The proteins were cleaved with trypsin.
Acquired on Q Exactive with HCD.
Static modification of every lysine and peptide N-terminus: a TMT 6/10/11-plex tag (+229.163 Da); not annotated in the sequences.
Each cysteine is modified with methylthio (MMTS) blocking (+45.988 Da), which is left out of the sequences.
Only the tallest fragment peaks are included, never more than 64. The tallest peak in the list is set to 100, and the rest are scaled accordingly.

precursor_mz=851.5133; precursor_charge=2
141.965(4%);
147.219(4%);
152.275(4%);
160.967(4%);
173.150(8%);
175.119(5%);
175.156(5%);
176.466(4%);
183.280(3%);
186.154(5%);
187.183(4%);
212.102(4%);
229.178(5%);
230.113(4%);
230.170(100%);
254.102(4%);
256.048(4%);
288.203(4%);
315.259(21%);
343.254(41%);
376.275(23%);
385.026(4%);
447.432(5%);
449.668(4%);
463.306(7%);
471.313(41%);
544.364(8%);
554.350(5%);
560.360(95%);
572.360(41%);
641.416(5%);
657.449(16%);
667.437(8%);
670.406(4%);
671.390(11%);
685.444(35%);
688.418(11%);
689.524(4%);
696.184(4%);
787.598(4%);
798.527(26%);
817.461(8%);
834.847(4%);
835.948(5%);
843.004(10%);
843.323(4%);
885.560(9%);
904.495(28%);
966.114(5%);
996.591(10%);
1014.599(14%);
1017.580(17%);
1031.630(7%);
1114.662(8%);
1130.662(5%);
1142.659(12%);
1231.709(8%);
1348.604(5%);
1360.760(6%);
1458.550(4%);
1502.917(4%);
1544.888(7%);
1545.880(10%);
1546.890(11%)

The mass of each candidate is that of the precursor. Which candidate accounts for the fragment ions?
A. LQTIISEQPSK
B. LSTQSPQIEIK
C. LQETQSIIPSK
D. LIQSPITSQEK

A fits best.

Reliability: 99%
Peak identities:
m/z 212.102: int QT-H2O
m/z 230.113: int QT
m/z 230.170: whole tag
m/z 315.259: a1
m/z 343.254: b1
m/z 376.275: y1
m/z 463.306: y2
m/z 471.313: b2
m/z 544.364: a3
m/z 554.350: b3-H2O
m/z 560.360: y3
m/z 572.360: b3
m/z 657.449: a4
m/z 667.437: b4-H2O
m/z 670.406: y4-H2O
m/z 671.390: y4-NH3
m/z 685.444: b4
m/z 688.418: y4
m/z 798.527: b5
m/z 817.461: y5
m/z 843.004: parent-NH3^2+
m/z 885.560: b6
m/z 904.495: y6
m/z 996.591: b7-H2O
m/z 1014.599: b7
m/z 1017.580: y7
m/z 1114.662: a8
m/z 1130.662: y8
m/z 1142.659: b8
m/z 1231.709: y9